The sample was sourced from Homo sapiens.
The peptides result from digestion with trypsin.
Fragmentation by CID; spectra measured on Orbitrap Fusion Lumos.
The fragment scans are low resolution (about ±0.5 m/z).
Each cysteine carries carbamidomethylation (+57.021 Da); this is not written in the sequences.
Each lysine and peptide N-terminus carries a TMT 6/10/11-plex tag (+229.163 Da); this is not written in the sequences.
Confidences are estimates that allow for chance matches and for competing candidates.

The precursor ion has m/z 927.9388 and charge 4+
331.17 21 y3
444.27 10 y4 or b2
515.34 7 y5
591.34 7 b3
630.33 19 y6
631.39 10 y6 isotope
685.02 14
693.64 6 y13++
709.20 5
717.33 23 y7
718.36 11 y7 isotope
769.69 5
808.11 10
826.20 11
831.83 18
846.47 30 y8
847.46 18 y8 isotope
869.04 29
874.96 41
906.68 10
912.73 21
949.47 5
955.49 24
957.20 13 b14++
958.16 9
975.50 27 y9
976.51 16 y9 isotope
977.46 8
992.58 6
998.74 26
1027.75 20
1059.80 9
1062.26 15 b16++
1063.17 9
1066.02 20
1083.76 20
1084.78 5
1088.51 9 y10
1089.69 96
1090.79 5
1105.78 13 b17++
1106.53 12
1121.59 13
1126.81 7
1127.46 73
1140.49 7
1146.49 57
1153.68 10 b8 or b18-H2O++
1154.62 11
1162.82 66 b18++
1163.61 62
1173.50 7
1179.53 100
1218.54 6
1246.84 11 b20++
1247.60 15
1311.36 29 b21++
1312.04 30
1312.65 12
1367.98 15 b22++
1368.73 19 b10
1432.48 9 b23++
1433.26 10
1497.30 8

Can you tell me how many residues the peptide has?
The peptide is 31 residues long.

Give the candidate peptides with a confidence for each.
ITFPGCFTNTCCSHPLSNPAELEESDALGVR
Confidence: near certain, 99%

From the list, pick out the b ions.
b3, b10, b14, b16, b17, b18, b20, b21, b22 and b23.